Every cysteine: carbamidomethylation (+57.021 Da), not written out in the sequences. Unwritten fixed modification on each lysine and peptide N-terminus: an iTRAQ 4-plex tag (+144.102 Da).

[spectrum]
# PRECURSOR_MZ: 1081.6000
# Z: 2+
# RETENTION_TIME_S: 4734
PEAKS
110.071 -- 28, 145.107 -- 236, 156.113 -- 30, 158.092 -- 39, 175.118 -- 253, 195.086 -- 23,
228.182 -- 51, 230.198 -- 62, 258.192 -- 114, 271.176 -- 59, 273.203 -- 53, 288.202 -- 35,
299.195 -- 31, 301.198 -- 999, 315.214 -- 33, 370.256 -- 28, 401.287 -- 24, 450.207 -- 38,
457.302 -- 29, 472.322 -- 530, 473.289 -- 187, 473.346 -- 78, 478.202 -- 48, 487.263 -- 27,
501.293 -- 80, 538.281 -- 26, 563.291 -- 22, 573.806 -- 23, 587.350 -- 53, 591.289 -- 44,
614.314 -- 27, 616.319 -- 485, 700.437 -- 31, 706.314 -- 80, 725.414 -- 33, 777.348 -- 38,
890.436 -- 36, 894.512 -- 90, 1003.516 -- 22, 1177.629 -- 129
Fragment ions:
y1: 175.118
y2: 288.202
y3: 401.287
y4: 472.322
y5: 587.350
y6: 700.437
y8: 894.512
y11: 1177.629
y12^2+: 725.414
b1: 258.192
b2: 315.214
b3: 501.293
b4: 616.319
y1-NH3: 158.092
y2-NH3: 271.176
a1: 230.198
int(GH): 195.086
int(PK): 370.256
int(PGEGH): 478.202
int(PGEGHL): 591.289
imm. H: 110.071
whole tag: 145.107
Shortlist:
  LGWDPKPGEGHLDALLR | 0.99
PTMs: only the fixed ones
Formula: C93[13C]6H156N26[15N]2O26
Calculated mass: 2161.1888 Da
Explained intensity: 58%
Bonds covered: 13 of 16
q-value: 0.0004
Source protein: Puromycin-sensitive aminopeptidase (NPEPPS, P55786)
Measured neutral mass: 2161.185 Da

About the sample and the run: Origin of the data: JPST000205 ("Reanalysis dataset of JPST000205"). Origin (species): Homo sapiens. Experimental condition: strain: HCT116; material: cells; health: colorectal cancer; itraq mix: metastatic clone (116, 117) vs non-metastatic parent clone (114, 115). Proteolysis: trypsin. The instrument was LTQ Orbitrap Velos.